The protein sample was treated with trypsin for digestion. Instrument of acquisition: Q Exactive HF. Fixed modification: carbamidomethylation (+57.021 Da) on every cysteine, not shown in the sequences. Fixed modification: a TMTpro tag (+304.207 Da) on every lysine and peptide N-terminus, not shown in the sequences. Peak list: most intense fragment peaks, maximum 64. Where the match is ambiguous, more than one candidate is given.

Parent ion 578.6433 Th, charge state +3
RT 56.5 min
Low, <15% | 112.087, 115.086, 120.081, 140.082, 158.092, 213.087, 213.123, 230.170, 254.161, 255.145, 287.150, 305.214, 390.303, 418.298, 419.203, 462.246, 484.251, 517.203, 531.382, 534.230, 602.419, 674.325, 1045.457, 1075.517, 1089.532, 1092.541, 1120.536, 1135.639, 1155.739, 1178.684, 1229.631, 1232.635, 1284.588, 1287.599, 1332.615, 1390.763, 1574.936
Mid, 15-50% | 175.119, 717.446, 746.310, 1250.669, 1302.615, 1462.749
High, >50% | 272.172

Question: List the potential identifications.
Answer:
1. LIADFRDDPDPR [high, 99%]

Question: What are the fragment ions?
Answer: y1 +R (175.119), y2 +P (272.172), y4 +PD (484.251), b1 +L (418.298), b2 +I (531.382), b3 +A (602.419), b4 +D (717.446), b7 +FRD (1135.639), b8 +D (1250.669), b10 +PD (1462.749), y1-NH3 (158.092), y2-H2O (254.161), y2-NH3 (255.145), a1 (390.303), int DP (213.087), int DFR (419.203), int DFRD (534.230), imm(R-NH3) (112.087), imm(F) (120.081), cleaved tag (305.214)

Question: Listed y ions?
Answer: y1, y2 and y4.

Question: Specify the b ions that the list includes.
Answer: b1, b2, b3, b4, b7, b8 and b10.